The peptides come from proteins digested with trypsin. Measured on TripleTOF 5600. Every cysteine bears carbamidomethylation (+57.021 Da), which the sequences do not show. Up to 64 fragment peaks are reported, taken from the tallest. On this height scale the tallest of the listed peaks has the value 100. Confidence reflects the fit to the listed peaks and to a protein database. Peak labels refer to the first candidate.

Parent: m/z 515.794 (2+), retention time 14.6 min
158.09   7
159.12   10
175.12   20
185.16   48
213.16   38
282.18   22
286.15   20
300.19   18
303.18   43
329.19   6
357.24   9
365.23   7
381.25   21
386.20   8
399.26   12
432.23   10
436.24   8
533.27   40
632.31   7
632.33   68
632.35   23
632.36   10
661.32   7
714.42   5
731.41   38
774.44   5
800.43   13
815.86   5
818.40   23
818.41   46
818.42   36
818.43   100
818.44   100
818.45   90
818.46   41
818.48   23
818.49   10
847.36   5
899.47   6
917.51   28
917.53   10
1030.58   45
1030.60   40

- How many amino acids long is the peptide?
  A total of 9 residues.

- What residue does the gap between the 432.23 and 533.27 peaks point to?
  Gap: 101.04 | Match: threonine (T) | Residue mass: 101.05

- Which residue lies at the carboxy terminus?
  Residue: arginine (R).

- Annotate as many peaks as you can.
  175.12 -> y1+, 303.18 -> y2+, 432.23 -> y3+, 533.27 -> y4+, 632.33 -> y5+, 731.41 -> y6+, 818.44 -> y7+, 917.51 -> y8+, 213.16 -> b2+, 300.19 -> b3+, 399.26 -> b4+, 158.09 -> y1-NH3+, 286.15 -> y2-NH3+, 800.43 -> y7-H2O+, 282.18 -> b3-H2O+, 381.25 -> b4-H2O+, 185.16 -> a2+, 1030.60 -> p+

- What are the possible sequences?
  IVSVVTEQR, 0.90

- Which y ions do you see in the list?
  y1, y2, y3, y4, y5, y6, y7 and y8.

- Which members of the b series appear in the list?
  b2, b3 and b4.

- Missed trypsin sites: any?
  No.